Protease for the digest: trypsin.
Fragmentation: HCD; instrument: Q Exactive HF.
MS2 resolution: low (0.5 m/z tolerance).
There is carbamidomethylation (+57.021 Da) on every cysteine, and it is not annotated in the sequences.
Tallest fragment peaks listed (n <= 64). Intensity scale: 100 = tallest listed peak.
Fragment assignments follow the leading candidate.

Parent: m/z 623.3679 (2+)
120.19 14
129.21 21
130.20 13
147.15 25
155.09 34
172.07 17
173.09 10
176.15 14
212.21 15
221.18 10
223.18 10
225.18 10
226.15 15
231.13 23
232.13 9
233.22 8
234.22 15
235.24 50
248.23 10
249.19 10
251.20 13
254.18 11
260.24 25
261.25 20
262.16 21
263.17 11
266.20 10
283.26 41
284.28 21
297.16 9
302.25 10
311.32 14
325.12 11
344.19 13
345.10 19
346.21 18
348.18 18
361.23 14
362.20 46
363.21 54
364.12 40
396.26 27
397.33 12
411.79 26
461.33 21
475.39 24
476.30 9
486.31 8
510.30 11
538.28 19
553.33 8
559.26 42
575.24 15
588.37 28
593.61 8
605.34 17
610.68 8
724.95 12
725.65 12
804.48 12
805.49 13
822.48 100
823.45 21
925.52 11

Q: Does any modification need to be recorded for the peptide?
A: No, there is none to report.

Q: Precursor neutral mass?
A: 1244.721 Da, which is the difference m/z − 1.00728 multiplied by 2.

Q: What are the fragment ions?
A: 147.15: y1, 231.13: y2-17, 248.23: y2, 297.16: a4, 325.12: b4, 344.19: y3-18, 362.20: y3, 363.21: y6^2, 396.26: a5, 411.79: y7^2, 461.33: y8^2, 475.39: y4, 476.30: y4 13C, 538.28: y10^2, 588.37: y5, 804.48: y7-18, 805.49: y7-17, 822.48: y7, 823.45: y7 13C

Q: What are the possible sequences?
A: LGPGVPHIINTK [almost certain]

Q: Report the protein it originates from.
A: DNA-directed RNA polymerase I subunit RPA49 (POLR1E, Q9GZS1), residues 298 to 309.

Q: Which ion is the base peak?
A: For m/z 822.48, the assignment is y7: the last 7 residues (PHIINTK), charge 1+.